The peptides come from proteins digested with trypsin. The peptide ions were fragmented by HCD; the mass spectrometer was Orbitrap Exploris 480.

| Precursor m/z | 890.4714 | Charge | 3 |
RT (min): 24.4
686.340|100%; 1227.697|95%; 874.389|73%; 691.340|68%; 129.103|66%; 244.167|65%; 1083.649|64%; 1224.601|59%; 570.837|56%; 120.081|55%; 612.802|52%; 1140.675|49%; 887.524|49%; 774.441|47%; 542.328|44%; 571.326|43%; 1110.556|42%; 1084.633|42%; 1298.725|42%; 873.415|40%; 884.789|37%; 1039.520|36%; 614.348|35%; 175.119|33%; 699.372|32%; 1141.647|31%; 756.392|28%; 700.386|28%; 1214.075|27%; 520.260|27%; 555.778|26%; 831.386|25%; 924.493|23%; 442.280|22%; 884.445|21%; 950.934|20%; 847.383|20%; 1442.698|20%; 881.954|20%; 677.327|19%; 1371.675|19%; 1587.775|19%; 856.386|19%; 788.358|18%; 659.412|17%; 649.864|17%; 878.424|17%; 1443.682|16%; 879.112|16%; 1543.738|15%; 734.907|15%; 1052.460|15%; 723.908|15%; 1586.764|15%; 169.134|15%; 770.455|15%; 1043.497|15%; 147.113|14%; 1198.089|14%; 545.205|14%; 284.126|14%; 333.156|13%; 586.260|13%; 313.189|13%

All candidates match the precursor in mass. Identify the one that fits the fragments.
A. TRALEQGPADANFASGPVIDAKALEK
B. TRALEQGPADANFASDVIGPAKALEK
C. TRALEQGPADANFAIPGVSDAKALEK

TRALEQGPADANFASGPVIDAKALEK, labeled A. Matching the b and y ions to the spectrum gives 27 for A, 22 for B and 21 for C.

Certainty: 0.99
Marked peaks: [(120.081, "Imm-F"), (129.103, "y1-H2O"), (147.113, "y1"), (284.126, "internal PAD"), (333.156, "internal ANF"), (442.280, "b4"), (520.260, "b10²⁺"), (542.328, "y10²⁺"), (555.778, "b11²⁺"), (570.837, "y11²⁺"), (571.326, "b5"), (612.802, "b12²⁺"), (614.348, "y12²⁺"), (649.864, "y13²⁺"), (659.412, "y6"), (677.327, "b13-H2O²⁺"), (686.340, "b13²⁺"), (699.372, "b6"), (756.392, "b7"), (774.441, "y7"), (884.789, "p-NH3³⁺"), (887.524, "y8"), (924.493, "b9"), (1039.520, "b10"), (1083.649, "y10"), (1110.556, "b11"), (1140.675, "y11"), (1224.601, "b12"), (1227.697, "y12"), (1298.725, "y13"), (1371.675, "b13"), (1442.698, "b14"), (1586.764, "b16"), (1587.775, "b16+i")]